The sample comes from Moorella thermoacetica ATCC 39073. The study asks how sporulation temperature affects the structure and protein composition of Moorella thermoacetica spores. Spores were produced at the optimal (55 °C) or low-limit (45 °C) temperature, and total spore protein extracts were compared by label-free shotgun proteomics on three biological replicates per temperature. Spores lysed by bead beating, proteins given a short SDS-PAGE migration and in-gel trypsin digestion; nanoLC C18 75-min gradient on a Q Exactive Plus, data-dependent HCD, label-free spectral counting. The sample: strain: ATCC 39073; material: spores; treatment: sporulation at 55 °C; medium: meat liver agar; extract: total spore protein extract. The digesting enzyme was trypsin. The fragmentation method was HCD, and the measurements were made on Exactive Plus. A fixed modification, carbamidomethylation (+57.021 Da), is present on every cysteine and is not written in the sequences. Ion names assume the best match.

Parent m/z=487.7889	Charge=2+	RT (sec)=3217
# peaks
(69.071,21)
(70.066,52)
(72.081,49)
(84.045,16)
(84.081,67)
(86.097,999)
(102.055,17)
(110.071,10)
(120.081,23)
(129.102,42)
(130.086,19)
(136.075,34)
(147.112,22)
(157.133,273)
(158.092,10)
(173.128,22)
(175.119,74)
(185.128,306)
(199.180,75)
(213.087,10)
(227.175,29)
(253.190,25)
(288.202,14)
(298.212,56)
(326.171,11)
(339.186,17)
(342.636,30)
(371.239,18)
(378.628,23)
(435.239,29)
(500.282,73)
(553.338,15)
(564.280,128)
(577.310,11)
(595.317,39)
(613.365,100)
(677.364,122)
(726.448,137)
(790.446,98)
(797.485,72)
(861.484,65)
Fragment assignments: y1+ +R at 175.119; y2+ +I at 288.202; y3+ +M[+15.9949] at 435.239; y4+ +E at 564.280; y5+ +L at 677.364; y5++ at 339.186; y6+ +L at 790.446; y7+ +A at 861.484; b2+ +IA at 185.128; b3+ +L at 298.212; y1-NH3+ at 158.092; y3-CH4SO+ at 371.239; y4-CH4SO+ at 500.282; y5-CH4SO+ at 613.365; y6-CH4SO+ at 726.448; y7-CH4SO+ at 797.485; a2+ at 157.133; internal LL-CO at 199.180; internal LL at 227.175; imm(E-H2O) at 84.045; imm(L/I) at 86.097; imm(E) at 102.055
Peptide: IALLEM[+15.9949]IR, tentative, 50% or LALLEM[+15.9949]IR, tentative, 50%
I/L variants: identical fragment masses.
Measured neutral mass: 973.563 Da